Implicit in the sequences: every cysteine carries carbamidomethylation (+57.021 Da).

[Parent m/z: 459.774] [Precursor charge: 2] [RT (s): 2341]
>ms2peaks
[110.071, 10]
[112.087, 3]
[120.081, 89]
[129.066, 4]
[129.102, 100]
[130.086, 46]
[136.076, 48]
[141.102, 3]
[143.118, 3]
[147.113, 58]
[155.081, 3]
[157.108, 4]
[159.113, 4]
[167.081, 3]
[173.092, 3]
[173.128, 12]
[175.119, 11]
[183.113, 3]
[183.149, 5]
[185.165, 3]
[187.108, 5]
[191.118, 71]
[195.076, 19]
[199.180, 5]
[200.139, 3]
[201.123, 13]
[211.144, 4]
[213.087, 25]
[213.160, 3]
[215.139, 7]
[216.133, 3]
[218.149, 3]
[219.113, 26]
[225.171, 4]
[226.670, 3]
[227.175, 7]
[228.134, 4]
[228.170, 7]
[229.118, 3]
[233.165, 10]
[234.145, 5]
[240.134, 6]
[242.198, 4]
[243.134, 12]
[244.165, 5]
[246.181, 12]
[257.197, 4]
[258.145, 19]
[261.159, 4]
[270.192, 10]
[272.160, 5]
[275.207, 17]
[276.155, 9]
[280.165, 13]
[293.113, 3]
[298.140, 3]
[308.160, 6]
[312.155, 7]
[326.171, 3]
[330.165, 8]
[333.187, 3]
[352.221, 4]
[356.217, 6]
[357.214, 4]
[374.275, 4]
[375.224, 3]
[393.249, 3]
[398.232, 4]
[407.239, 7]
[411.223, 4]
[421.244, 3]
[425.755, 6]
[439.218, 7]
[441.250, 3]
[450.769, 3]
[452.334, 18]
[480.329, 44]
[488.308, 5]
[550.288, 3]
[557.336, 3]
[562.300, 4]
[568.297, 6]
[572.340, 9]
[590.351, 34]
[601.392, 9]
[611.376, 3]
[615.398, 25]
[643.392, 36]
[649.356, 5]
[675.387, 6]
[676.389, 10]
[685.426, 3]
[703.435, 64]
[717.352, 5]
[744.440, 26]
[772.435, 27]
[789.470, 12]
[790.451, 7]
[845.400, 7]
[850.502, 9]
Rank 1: RIPIYEK 75%; none of these 25%
Marked peaks: 129.102 y1-18 | 147.113 y1 | 136.076 Y immonium | 130.086 y1-17 | 480.329 b4 | 643.392 b5 | 772.435 b6 | 744.440 a6 | 615.398 a5 | 258.145 y2-18 | 452.334 a4 | 270.192 b2 | 276.155 y2 | 439.218 y3 | 649.356 y5 | 242.198 a2 | 450.769 precursor-18^2+ | 112.087 R-17 immonium

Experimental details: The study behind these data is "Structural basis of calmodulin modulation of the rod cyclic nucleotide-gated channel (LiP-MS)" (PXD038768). Derived from Bos taurus. Conditions of this sample: material: rod outer segment membranes. Protein digestion was performed with trypsin. For these measurements the instrument was Orbitrap Exploris 480 and fragmentation was done by HCD.